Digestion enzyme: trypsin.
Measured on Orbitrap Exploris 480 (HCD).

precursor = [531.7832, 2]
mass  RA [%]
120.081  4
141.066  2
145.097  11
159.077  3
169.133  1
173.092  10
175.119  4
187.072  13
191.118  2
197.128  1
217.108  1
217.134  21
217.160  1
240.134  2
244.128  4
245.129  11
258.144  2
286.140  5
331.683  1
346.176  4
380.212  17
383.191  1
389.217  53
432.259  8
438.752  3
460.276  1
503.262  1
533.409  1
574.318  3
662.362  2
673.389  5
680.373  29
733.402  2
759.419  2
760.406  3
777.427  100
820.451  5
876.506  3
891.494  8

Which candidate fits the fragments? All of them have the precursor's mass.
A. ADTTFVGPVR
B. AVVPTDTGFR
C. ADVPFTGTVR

C: ADVPFTGTVR.

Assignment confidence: 99%
Assigned peaks: {"y1 +R": 175.119, "y4 +GTV": 432.259, "y6 +FT": 680.373, "y7 +P": 777.427, "y7++": 389.217, "y8++ +V": 438.752, "b2 +AD": 187.072, "b3 +V": 286.140, "b4 +P": 383.191, "y6-H2O": 662.362, "y6-H2O++": 331.683, "y7-H2O": 759.419, "y7-NH3": 760.406, "y7-H2O++": 380.212, "a2": 159.077, "a3": 258.144, "internal VP-CO": 169.133, "internal VP": 197.128, "internal PF-CO": 217.134, "internal PF": 245.129, "internal PFT": 346.176, "imm F": 120.081}